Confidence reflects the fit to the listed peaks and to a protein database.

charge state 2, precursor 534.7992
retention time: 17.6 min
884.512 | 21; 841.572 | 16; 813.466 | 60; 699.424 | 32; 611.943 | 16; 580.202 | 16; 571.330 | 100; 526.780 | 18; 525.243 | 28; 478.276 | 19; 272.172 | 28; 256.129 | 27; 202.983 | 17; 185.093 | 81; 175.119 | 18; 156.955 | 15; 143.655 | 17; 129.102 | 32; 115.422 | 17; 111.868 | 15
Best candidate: [+42.0106]-AAANKGNKPR (confidence 0.99)
Theoretical neutral mass: 1067.5836 Da
Intensity explained: 65%
Bonds covered: 7 of 9
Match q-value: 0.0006
Neutral mass: 1067.584 Da
Interpreted peaks: y1 175.119 | b2 185.093 | b3 256.129 | y2 272.172 | y9^2+ 478.276 | y5 571.330 | y6 699.424 | y7 813.466 | y8 884.512

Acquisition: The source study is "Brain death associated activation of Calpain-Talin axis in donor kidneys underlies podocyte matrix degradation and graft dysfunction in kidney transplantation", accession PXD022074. Species: Homo sapiens. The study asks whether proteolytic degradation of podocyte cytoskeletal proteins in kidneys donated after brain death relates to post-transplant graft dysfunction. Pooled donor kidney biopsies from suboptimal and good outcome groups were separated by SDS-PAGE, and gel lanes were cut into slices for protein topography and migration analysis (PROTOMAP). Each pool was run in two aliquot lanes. Experimental condition: run type: fraction series; material: kidney cortex biopsy, pooled; fraction: gel slice 21. The peptides result from digestion with trypsin. The instrument was Q Exactive HF.